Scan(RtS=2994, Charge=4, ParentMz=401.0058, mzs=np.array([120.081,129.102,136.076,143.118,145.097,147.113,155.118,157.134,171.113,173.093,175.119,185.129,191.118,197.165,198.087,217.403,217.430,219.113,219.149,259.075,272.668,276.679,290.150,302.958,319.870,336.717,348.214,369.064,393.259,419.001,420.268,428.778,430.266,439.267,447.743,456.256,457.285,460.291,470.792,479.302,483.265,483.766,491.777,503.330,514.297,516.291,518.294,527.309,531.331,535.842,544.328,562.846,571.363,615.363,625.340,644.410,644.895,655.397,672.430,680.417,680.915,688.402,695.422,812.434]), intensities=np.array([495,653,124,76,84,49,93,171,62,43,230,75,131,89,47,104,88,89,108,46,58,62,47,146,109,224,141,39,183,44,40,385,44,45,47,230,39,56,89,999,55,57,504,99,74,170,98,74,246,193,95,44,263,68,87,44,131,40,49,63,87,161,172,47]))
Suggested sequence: KIAFAITAIKGVGRR (almost certain, 99%)
Formula: C73H129N23O17
Matched intensity: 57%
Residues whose order the peaks leave open: K1-I2, G11-R14
Peak annotations: 120.08 imm. F, 145.10 int. TA-CO, 157.13 int. IA-CO, 173.09 int. TA, 175.12 y1, 185.13 int. IA, 191.12 int. AF-CO, 219.11 int. AF, 272.67 y5++, 290.15 int. AFA, 319.87 y9+++, 336.72 y6++, 393.26 y7++, 420.27 y8-NH3++, 428.78 y8++, 430.27 y12+++, 460.29 b4, 470.79 y9-NH3++, 479.30 y9++, 503.33 a5, 514.30 b5-NH3, 527.31 y5-NH3, 531.33 b5, 535.84 y10++, 544.33 y5, 562.85 y11-NH3++, 571.36 y11++, 644.41 b6, 644.90 y12++, 655.40 y6-NH3, 672.43 y6, 680.42 y13++, 680.92 y13++ isotope

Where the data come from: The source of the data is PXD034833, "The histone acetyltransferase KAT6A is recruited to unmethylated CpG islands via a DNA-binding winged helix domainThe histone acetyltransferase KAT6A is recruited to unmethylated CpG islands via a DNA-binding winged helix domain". Sample organism: Homo sapiens. Affinity purification–mass spectrometry to identify interaction partners of the histone acetyltransferase KAT6A. FLAG-HA-tagged wild-type KAT6A, a winged helix WH1 KQ-AA DNA-binding mutant and a FLAG-HA-GFP control were stably expressed in HEK293 cells and immunoprecipitated, in biological triplicates. Experimental condition: strain: HEK293; material: cells; extract: FLAG immunoprecipitation. Digestion protease: trypsin. The instrument was Q Exactive HF, and the fragmentation method was HCD.